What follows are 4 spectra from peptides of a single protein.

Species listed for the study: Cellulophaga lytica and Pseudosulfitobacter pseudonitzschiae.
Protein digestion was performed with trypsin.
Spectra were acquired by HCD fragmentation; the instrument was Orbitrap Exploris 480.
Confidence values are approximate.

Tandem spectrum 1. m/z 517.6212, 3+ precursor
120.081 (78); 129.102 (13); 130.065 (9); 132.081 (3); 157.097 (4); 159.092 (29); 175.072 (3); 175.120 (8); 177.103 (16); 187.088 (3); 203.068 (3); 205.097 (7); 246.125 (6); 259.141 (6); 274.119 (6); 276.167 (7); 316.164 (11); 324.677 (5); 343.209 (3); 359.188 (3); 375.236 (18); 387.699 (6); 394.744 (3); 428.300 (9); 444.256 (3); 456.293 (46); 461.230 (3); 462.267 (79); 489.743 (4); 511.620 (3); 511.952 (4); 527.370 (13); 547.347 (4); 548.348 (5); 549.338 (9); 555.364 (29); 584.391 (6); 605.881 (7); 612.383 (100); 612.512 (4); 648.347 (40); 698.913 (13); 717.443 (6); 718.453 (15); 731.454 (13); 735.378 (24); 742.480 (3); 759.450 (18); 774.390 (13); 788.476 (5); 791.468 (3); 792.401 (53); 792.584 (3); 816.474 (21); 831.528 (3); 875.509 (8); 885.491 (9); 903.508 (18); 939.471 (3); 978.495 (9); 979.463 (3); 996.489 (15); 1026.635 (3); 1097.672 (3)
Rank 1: RVSLVGFGSWSVTR
Assignment confidence: 0.99
Fragment matches: {"y1": 175.120, "y2": 276.167, "y3": 375.236, "y4": 462.267, "y5": 648.347, "y5++": 324.677, "y6": 735.378, "y7": 792.401, "y8": 939.471, "y9": 996.489, "b3": 343.209, "b4": 456.293, "b5": 555.364, "b6": 612.383, "b7": 759.450, "b8": 816.474, "b9": 903.508, "y2-NH3": 259.141, "y4-H2O": 444.256, "y5-NH3++": 316.164, "y6-H2O++": 359.188, "y7-H2O": 774.390, "y7-H2O++": 387.699, "y8-H2O++": 461.230, "y9-NH3": 979.463, "y9-H2O++": 489.743, "b2-NH3++": 120.081, "b9-H2O": 885.491, "a4": 428.300, "a5": 527.370, "a6": 584.391, "a7": 731.454, "a8": 788.476, "a9": 875.509, "precursor-H2O+++": 511.620, "int(VG-CO)": 129.102, "int(VG)": 157.097, "int(GF-CO)": 177.103, "int(GF)": 205.097, "int(SW-CO)": 246.125, "int(SW)": 274.119, "imm(W)": 159.092, "precursor-H2O+++ iso1": 511.952}

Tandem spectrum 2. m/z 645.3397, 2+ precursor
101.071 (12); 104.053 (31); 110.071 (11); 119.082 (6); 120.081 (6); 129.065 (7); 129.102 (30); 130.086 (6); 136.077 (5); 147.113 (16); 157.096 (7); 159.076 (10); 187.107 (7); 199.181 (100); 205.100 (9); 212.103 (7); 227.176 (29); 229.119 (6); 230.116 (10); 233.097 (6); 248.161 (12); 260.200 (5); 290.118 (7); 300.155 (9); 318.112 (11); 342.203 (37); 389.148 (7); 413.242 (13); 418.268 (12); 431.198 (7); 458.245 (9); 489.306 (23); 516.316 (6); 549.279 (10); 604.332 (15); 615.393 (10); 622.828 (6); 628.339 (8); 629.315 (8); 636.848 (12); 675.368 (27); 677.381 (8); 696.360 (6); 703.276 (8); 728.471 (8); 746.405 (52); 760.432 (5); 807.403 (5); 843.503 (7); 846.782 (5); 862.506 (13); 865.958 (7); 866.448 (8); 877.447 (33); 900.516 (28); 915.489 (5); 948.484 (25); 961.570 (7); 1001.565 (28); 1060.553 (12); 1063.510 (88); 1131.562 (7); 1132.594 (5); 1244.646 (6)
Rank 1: LIDAMAADAGITK
Assignment confidence: 0.90
Fragment matches: {"y1": 147.113, "y2": 248.161, "y4": 418.268, "y5": 489.306, "y6": 604.332, "y7": 675.368, "y8": 746.405, "y9": 877.447, "y10": 948.484, "y11": 1063.510, "b2": 227.176, "b3": 342.203, "b4": 413.242, "y1-H2O": 129.102, "y1-NH3": 130.086, "a2": 199.181, "int(AG-CO)": 101.071, "int(AG)": 129.065, "int(ID)": 229.119, "int(IDA)": 300.155, "int(DAM)": 318.112, "int(DAMA)": 389.148, "int(IDAM)": 431.198, "imm(M)": 104.053}

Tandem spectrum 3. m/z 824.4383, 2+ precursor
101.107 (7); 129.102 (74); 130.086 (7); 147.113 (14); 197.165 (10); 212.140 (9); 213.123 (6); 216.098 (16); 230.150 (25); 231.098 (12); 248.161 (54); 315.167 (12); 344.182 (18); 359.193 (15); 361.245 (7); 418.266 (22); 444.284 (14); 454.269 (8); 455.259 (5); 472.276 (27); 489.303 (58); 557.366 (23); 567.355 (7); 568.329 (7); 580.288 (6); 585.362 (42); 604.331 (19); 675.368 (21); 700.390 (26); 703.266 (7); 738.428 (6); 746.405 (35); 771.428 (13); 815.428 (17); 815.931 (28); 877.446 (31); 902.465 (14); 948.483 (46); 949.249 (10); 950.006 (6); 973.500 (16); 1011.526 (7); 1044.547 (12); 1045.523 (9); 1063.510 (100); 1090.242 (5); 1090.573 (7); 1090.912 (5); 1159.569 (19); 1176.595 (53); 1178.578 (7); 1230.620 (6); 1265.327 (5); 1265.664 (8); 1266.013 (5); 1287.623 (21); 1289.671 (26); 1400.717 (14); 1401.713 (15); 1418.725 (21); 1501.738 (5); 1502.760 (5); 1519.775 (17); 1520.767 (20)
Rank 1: KTELIDAMAADAGITK
Assignment confidence: 0.99
Fragment matches: {"y1": 147.113, "y2": 248.161, "y3": 361.245, "y4": 418.266, "y5": 489.303, "y6": 604.331, "y7": 675.368, "y8": 746.405, "y9": 877.446, "y10": 948.483, "y11": 1063.510, "y12": 1176.595, "y13": 1289.671, "y14": 1418.725, "y15": 1519.775, "b2": 230.150, "b3": 359.193, "b4": 472.276, "b5": 585.362, "b6": 700.390, "b7": 771.428, "b8": 902.465, "b9": 973.500, "b10": 1044.547, "b11": 1159.569, "b11++": 580.288, "b13": 1287.623, "b14": 1400.717, "y1-H2O": 129.102, "y1-NH3": 130.086, "b2-H2O": 212.140, "b2-NH3": 213.123, "b4-H2O": 454.269, "b5-H2O": 567.355, "a1": 101.107, "a4": 444.284, "a5": 557.366, "precursor-H2O++": 815.428, "int(TE)": 231.098, "int(TEL)": 344.182, "precursor-H2O++ iso1": 815.931, "b14 iso1": 1401.713, "y15 iso1": 1520.767}

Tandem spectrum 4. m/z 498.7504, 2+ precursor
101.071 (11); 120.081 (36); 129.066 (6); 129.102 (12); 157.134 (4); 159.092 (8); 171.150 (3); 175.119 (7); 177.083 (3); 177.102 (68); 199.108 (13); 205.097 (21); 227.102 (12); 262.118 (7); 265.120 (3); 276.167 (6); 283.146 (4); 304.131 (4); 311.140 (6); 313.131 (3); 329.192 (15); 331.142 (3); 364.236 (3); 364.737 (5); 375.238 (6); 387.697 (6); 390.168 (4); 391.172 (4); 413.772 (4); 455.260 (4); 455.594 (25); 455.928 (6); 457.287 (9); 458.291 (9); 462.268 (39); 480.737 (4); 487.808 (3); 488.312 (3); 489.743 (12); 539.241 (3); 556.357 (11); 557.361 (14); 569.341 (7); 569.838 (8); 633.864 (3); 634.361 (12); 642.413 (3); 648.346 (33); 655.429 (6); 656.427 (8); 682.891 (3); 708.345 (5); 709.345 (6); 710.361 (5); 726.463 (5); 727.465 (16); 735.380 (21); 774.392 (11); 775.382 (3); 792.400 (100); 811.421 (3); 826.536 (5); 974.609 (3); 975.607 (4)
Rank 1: GFGSWSVTR
Assignment confidence: 0.99
Fragment matches: {"y1": 175.119, "y2": 276.167, "y3": 375.238, "y4": 462.268, "y5": 648.346, "y6": 735.380, "y7": 792.400, "b2": 205.097, "b3": 262.118, "y7-H2O": 774.392, "y7-H2O++": 387.697, "b4-H2O": 331.142, "a2": 177.102, "precursor-H2O++": 489.743, "imm(F)": 120.081, "imm(W)": 159.092}

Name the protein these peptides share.
Histone family protein DNA-binding protein (Celly_3180, F0REI2, Cellulophaga lytica).

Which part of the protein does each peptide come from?
KTELIDAMAADAGITK (3-18), LIDAMAADAGITK (6-18), RVSLVGFGSWSVTR (41-54), GFGSWSVTR (46-54).

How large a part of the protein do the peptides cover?
They cover 33% of the protein, 30 of its 90 residues.